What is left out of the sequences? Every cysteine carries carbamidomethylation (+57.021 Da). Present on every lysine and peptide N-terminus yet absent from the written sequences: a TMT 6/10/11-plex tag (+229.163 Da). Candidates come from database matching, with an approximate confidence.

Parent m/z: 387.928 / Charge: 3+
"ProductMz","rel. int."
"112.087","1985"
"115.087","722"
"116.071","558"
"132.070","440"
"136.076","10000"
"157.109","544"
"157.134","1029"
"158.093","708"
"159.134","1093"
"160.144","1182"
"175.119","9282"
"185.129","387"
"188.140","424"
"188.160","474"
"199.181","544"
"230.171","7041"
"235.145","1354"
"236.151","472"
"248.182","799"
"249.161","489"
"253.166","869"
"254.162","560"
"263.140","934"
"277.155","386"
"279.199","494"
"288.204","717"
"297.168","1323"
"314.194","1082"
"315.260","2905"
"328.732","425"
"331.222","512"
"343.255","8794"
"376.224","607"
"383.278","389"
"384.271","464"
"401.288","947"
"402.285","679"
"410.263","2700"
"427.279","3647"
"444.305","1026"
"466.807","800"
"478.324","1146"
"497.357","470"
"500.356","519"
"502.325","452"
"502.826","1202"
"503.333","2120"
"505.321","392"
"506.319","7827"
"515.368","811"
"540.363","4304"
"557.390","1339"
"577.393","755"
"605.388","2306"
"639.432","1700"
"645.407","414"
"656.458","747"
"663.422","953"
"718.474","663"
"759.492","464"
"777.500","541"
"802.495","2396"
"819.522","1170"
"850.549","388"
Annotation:
112.087  R-NH3 immonium
136.076  Y immonium
157.109  y1-H2O
158.093  y1-NH3
175.119  y1
230.171  tag ion
235.145  int. YV-CO
236.151  int. YV-CO isotope
263.140  int. YV
279.199  y4++
314.194  y2-NH3
315.260  a1
328.732  y5++
331.222  y2
343.255  b1
376.224  int. YVL
383.278  int. LLR
410.263  y6++
427.279  y3-NH3
444.305  y3
478.324  a2
506.319  b2
540.363  y4-NH3
557.390  y4
577.393  a3
605.388  b3
639.432  y5-NH3
656.458  y5
718.474  b4
802.495  y6-NH3
819.522  y6
Peptide: IYVLLRR, 98%
PTMs: only the fixed ones | Formula: C52[13C]4H97N14[15N]O11 | Explained intensity: 77% | Bond coverage: 6 of 6 | Precursor neutral mass: 1160.762 Da | Order not fixed by the main ion series: none

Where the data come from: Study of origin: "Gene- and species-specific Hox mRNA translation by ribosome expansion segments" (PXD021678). The sample comes from Mus musculus. Experimental condition: strain: C3H/10T1/2; material: cell lysate; extract: 4xS1m aptamer RNA pulldown, RNase A eluate. enzyme=trypsin. The instrument was LTQ Orbitrap Elite, and the fragmentation method was HCD.